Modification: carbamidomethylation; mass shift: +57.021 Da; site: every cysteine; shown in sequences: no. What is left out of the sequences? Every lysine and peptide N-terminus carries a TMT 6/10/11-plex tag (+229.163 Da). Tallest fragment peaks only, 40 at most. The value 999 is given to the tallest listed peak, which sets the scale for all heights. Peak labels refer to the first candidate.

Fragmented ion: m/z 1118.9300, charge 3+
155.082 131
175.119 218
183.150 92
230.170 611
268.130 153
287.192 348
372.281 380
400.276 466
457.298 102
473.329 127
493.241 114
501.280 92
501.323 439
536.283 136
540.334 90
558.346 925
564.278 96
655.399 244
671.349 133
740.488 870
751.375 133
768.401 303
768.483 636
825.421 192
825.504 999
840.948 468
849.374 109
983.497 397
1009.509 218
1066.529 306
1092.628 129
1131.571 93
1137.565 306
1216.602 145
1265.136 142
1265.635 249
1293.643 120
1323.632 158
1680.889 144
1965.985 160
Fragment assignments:
175.12  y1
983.50  y11
287.19  b1
400.28  b2
501.32  b3
558.35  b4
655.40  b5
768.48  b6
825.50  b7
1965.99  y19-NH3
1131.57  y23-NH3^2
540.33  b4-H2O
372.28  a2
473.33  a3
740.49  a6
155.08  int GP
493.24  int PPGPSG
230.17  whole tag
What it could be:
1. GLTGPIGPPGPAGANGEKGEVGPPGPSGSTGAR | very likely
Mods: only the fixed ones | Elemental formula: C139[13C]8H238N40[15N]2O47 | Backbone bonds with an ion: 9 of 32 | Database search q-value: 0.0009 | Taxon: Mus musculus | Precursor neutral mass: 3353.768 Da | Stretches of unproven order: P8-G22, P23-A32

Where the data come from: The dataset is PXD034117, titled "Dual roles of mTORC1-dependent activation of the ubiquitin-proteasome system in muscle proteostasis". The sample was obtained from Mus musculus. Conditions of this sample: material: skeletal muscle. For digestion, trypsin was used. The instrument used was Q Exactive HF.